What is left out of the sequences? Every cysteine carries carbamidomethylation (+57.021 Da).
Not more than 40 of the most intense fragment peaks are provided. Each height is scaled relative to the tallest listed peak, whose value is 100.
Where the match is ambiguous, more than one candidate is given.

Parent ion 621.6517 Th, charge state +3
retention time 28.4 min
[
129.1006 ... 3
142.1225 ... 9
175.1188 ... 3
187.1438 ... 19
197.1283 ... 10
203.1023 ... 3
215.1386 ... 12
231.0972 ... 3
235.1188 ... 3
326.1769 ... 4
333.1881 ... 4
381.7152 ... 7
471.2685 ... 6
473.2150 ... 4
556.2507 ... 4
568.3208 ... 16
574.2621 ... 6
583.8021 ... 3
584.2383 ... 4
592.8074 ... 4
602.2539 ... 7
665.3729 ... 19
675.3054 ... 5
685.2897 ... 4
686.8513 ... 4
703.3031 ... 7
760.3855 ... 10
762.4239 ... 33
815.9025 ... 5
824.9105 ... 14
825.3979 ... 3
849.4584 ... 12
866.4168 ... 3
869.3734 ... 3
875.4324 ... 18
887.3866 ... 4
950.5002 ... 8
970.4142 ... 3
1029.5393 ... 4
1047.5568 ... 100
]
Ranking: {"ITEFSTHPTSPPPPQAR": "99%"}
Elemental formula: C83H127N23O26
Calculated mass: 1861.9323 Da
Share of listed intensity explained: 83%
Source protein: Exocyst complex component Sec3 PIP2-binding N-terminal domain-containing protein (SMACR_00690, A0A8S8ZXZ4)
Position in protein: 42-58
Measured neutral mass: 1861.933 Da
Residues the ladder does not order: S5-T6, P14-A16
Explained peaks:
- 175.1188: y1
- 471.2685: y4
- 568.3208: y5
- 665.3729: y6
- 333.1881: y6^2
- 762.4239: y7
- 381.7152: y7^2
- 849.4584: y8
- 950.5002: y9
- 1047.5568: y10
- 592.8074: y11^2
- 686.8513: y13^2
- 760.3855: y14^2
- 824.9105: y15^2
- 875.4324: y16^2
- 215.1386: b2
- 1029.5393: y10-18
- 583.8021: y11-18^2
- 815.9025: y15-18^2
- 866.4168: y16-18^2
- 197.1283: b2-18
- 187.1438: a2
- 203.1023: int. TE-28
- 231.0972: int. TE
- 235.1188: int. HP
- 473.2150: int. FSTH

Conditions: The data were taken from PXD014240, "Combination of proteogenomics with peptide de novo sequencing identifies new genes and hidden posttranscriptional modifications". Organism of origin: Sordaria macrospora. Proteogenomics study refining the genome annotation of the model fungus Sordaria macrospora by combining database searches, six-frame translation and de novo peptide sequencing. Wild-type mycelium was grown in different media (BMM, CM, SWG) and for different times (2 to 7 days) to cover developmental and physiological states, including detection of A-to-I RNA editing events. Experimental condition: strain: R19027 (wild type); genotype: wild type; genome: PRJNA391581; material: mycelium; time: 7 days; medium: BMM liquid medium; method: trypsin digestion, pH 8. Proteins were cut into peptides with trypsin.